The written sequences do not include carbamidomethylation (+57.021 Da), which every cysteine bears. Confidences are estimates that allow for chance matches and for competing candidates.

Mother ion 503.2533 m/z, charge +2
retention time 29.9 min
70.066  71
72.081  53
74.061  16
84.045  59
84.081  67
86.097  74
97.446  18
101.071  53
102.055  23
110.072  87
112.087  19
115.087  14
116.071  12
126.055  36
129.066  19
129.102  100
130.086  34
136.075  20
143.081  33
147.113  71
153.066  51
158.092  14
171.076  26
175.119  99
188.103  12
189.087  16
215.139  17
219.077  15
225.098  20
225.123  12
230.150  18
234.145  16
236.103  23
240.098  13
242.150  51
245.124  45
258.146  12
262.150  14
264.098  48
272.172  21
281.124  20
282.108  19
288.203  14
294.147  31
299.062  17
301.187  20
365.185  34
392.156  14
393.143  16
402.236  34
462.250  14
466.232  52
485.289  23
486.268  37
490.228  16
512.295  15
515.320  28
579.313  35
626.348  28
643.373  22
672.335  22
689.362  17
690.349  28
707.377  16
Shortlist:
1. [+42.0106]-QQQLTAM[+15.9949]K | 85%
PTMs: acetylation on the N-terminus and oxidation on M7
Elemental formula: C41H72N12O15S
Precursor mass error: -4.0 ppm
Share of listed intensity explained: 46%
Precursor neutral mass: 1004.492 Da
Explained peaks:
70.066  71 <?>
72.081  53 <?>
74.061  16 <imm(T)>
84.045  59 <imm(Q-NH3)>
84.081  67 <imm(K-NH3)>
86.097  74 <imm(L/I)>
97.446  18 <?>
101.071  53 <imm(Q)>
102.055  23 <?>
110.072  87 <?>
112.087  19 <?>
115.087  14 <?>
116.071  12 <?>
126.055  36 <?>
129.066  19 <?>
129.102  100 <y1-H2O>
130.086  34 <y1-NH3>
136.075  20 <?>
143.081  33 <a1>
147.113  71 <y1>
153.066  51 <?>
158.092  14 <?>
171.076  26 <b1>
175.119  99 <?>
188.103  12 <?>
189.087  16 <?>
215.139  17 <?>
219.077  15 <?>
225.098  20 <?>
225.123  12 <?>
230.150  18 <y2-CH4SO>
234.145  16 <?>
236.103  23 <?>
240.098  13 <?>
242.150  51 <?>
245.124  45 <?>
258.146  12 <?>
262.150  14 <?>
264.098  48 <?>
272.172  21 <?>
281.124  20 <b2-H2O>
282.108  19 <b2-NH3>
288.203  14 <?>
294.147  31 <y2>
299.062  17 <?>
301.187  20 <y3-CH4SO>
365.185  34 <y3>
392.156  14 <?>
393.143  16 <?>
402.236  34 <y4-CH4SO>
462.250  14 <?>
466.232  52 <y4>
485.289  23 <?>
486.268  37 <?>
490.228  16 <?>
512.295  15 <?>
515.320  28 <y5-CH4SO>
579.313  35 <y5>
626.348  28 <?>
643.373  22 <y6-CH4SO>
672.335  22 <?>
689.362  17 <y6-H2O>
690.349  28 <y6-NH3>
707.377  16 <y6>

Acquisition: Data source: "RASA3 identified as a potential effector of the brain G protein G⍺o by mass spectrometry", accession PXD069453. Source species: Mus musculus. The protease used was trypsin. Note that the data were acquired on Q Exactive Plus with HCD fragmentation.